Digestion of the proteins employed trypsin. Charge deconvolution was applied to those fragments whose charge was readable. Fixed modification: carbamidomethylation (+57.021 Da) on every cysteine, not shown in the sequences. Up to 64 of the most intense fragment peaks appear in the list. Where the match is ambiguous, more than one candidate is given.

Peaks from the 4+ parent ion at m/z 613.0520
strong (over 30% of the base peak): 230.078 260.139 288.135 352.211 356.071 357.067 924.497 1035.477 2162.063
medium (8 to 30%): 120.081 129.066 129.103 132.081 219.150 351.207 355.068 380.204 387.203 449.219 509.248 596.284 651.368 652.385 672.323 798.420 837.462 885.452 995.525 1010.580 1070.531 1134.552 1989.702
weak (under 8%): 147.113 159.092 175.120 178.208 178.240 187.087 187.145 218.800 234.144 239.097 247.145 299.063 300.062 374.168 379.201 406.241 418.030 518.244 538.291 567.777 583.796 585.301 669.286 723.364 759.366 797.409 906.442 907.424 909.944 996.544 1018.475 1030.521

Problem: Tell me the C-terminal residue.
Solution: It is lysine (K).

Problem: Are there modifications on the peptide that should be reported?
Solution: Yes, it has oxidation on M8.

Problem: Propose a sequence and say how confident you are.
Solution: TWVFVHSM[+15.9949]PTIVEFSHETASK
Certainty: near certain

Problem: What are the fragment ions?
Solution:
m/z 260.139: a2
m/z 2162.063: y19
m/z 1035.477: y9
m/z 288.135: b2
m/z 1134.552: y10
m/z 120.081: imm(F)
m/z 129.103: y1-18
m/z 387.203: b3
m/z 906.442: y8
m/z 567.777: y10(2+)
m/z 723.364: y13(2+)
m/z 759.366: y7
m/z 159.092: imm(W)
m/z 234.144: y2
m/z 518.244: y9(2+)
m/z 147.113: y1

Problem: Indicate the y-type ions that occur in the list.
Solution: y1, y2, y7, y8, y9, y10, y13 and y19.

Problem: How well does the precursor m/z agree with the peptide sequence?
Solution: A theoretical m/z of 613.0519 puts the error at +0.2 ppm.

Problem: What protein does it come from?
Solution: Protein disulfide-isomerase (LOC113501048, A0A7E5WAY7, Trichoplusia ni), residues 225 to 245.